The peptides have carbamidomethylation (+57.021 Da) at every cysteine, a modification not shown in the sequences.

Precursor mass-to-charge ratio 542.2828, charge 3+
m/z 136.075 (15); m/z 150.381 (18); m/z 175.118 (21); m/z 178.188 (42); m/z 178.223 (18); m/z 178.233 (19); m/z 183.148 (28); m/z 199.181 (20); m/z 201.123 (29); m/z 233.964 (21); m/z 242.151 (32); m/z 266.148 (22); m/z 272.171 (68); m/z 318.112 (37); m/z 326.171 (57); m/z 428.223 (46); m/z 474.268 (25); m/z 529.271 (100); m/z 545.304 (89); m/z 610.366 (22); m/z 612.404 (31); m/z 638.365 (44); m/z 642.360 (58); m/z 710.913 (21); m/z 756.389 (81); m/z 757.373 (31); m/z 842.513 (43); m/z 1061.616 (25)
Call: MGELPLDINIQEPR (confidence 90%)
Mods: none
Formula: C70H117N19O23S
Precursor mass error: -1.5 ppm
Intensity explained: 40%
Source protein: Sideroflexin-3 (SFXN3, Q9BWM7)
Measured neutral mass: 1623.827 Da
Residues the ladder does not order: M1-E3, L4-I8, Q11-E12
Ions assigned: y1+ (175.118), y2+ (272.171), y4+ (529.271), y5+ (642.360), y6+ (756.389), b3+ (318.112), internal PLD (326.171)

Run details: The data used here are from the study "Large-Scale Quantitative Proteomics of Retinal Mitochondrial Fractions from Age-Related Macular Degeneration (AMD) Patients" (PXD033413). The sample analysed here came from Homo sapiens. The protease used was trypsin. Data were collected on Orbitrap Fusion Lumos.